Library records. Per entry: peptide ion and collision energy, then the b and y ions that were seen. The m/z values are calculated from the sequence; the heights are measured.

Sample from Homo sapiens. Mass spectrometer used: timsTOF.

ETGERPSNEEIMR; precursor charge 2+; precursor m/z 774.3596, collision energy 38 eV
419.243,180 (y3); 548.286,770 (y4); 573.263,442 (b5)
677.329,639 (y5); 757.348,557 (b7); 871.390,180 (b8)
878.404,557 (y7); 975.456,999 (y8); 1000.433,221 (b9)
1129.476,369 (b10); 1373.600,442 (b12)

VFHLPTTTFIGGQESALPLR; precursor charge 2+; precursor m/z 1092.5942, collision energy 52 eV
384.203,820 (b3); 385.256,751 (y3); 497.287,999 (b4)
498.340,413 (y4); 897.483,207 (b8); 970.532,158 (y9)
1027.553,365 (y10); 1044.551,234 (b9); 1157.635,269 (b10)

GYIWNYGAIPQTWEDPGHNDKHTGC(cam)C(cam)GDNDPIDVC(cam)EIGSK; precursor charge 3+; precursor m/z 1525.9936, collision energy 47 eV
533.293,999 (y5); 792.392,535 (y7); 925.420,403 (b8)
1038.504,561 (b9); 1117.556,543 (y10); 1391.584,79 (y25(2+))

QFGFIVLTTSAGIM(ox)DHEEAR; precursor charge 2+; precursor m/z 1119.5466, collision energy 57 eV
276.134,540 (b2); 333.156,954 (b3); 375.199,630 (y3)
480.224,855 (b4); 504.241,558 (y4); 593.308,999 (b5)
641.300,675 (y5); 692.377,324 (b6); 756.327,711 (y6)
805.461,162 (b7); 903.362,387 (y7); 906.508,855 (b8)
1016.447,486 (y8); 1073.468,531 (y9); 1144.505,468 (y10)
1231.537,504 (y11); 1332.585,288 (y12); 1433.633,477 (y13)
1546.717,306 (y14)

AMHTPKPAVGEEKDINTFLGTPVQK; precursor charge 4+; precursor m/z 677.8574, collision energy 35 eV
275.171,348 (y2); 340.144,49 (b3); 374.240,250 (y3)
417.718,578 (b8(2+)); 441.191,206 (b4); 471.293,245 (y4)
538.244,215 (b5); 572.340,387 (y5); 624.806,367 (b12(2+))
629.362,999 (y6); 666.339,108 (b6); 742.446,367 (y7)
746.367,563 (b14(2+)); 888.462,573 (y16(2+)); 889.514,250 (y8)
910.454,578 (b17(2+)); 933.497,103 (b9); 937.997,500 (y17(2+))
990.562,186 (y9); 1069.041,367 (b20(2+)); 1217.625,186 (b23(2+))

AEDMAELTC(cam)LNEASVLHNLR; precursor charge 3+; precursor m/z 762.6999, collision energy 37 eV
316.114,932 (b3); 447.154,761 (b4); 518.192,304 (b5)
539.305,485 (y4); 576.810,95 (y10(2+)); 633.352,932 (y11(2+))
647.234,752 (b6); 652.389,409 (y5); 713.367,790 (y12(2+))
751.457,447 (y6); 763.891,999 (y13(2+)); 820.433,856 (y14(2+))
838.489,685 (y7); 884.954,761 (y15(2+)); 909.526,619 (y8)
920.473,619 (y16(2+)); 1038.569,590 (y9); 1043.506,504 (y18(2+))
1425.727,676 (y12)

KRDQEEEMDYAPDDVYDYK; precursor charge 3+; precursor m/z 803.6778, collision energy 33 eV
310.176,405 (y2); 400.230,582 (b3); 507.724,490 (y8(2+))
543.243,950 (y9(2+)); 581.246,999 (b9(2+)); 662.777,288 (b10(2+))
698.296,913 (b11(2+)); 802.362,355 (y6); 804.336,956 (b13(2+))
861.849,337 (b14(2+)); 911.383,306 (b15(2+)); 915.417,61 (b7)
917.389,417 (y7); 1014.441,380 (y8); 1050.429,368 (b17(2+))
1161.484,55 (b9); 1248.542,264 (y10); 1324.547,55 (b10)
1363.569,270 (y11)

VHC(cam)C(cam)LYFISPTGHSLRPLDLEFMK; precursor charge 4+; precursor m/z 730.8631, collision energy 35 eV
237.135,790 (b2); 278.153,495 (y2); 397.165,105 (b3)
490.710,809 (b7(2+)); 547.252,571 (b8(2+)); 554.264,923 (y4)
557.196,571 (b4); 670.280,685 (b5); 771.909,999 (y13(2+))
782.375,323 (y6); 822.432,200 (y14(2+)); 833.343,561 (b6)
870.959,723 (y15(2+)); 914.475,714 (y16(2+)); 980.412,599 (b7)
992.512,466 (y8); 1180.528,105 (b9); 1182.625,599 (y20(2+))
1261.697,599 (y10)

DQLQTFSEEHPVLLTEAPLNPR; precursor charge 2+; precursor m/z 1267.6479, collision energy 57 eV
244.093,999 (b2); 485.235,599 (b4); 586.283,709 (b5)
596.352,519 (y5); 667.389,619 (y6); 897.479,430 (y8)
1010.563,420 (y9); 1078.469,250 (b9); 1123.647,829 (y10)
1215.528,430 (b10); 1319.768,779 (y12)

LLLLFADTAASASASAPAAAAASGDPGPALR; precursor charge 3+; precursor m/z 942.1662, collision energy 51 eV
288.203,482 (y2); 340.259,213 (b3); 453.344,375 (b4)
600.412,208 (b5); 610.367,999 (y6); 661.347,461 (y15(2+))
671.449,254 (b6); 725.394,340 (y7); 869.448,233 (y9)
887.524,320 (b8); 940.485,345 (y10); 958.561,254 (b9)
1011.522,183 (y11); 1029.598,385 (b10); 1082.559,137 (y12)
1153.596,218 (y13); 1224.633,101 (y14); 1321.686,309 (y15)

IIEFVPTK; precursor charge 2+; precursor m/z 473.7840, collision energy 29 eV
345.213,999 (y3); 444.282,487 (y4); 591.350,649 (y5)
720.393,478 (y6); 800.455,341 (b7); 833.477,324 (y7)

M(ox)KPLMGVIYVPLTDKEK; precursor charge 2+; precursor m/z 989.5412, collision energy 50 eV
276.138,896 (b2); 373.190,310 (b3); 486.274,494 (b4)
617.315,448 (b5); 620.325,781 (y5); 733.409,620 (y6)
773.405,964 (b7); 830.462,321 (y7); 886.489,379 (b8)
1049.552,827 (b9); 1092.594,919 (y9); 1148.621,999 (b10)
1205.678,586 (y10); 1361.767,505 (y12); 1459.805,299 (b13)

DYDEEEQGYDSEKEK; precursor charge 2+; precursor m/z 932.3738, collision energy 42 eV
404.250,828 (y3); 523.167,682 (b4); 620.325,999 (y5)
735.352,816 (y6); 781.252,463 (b6); 898.415,548 (y7)
1083.495,597 (y9); 1212.538,366 (y10)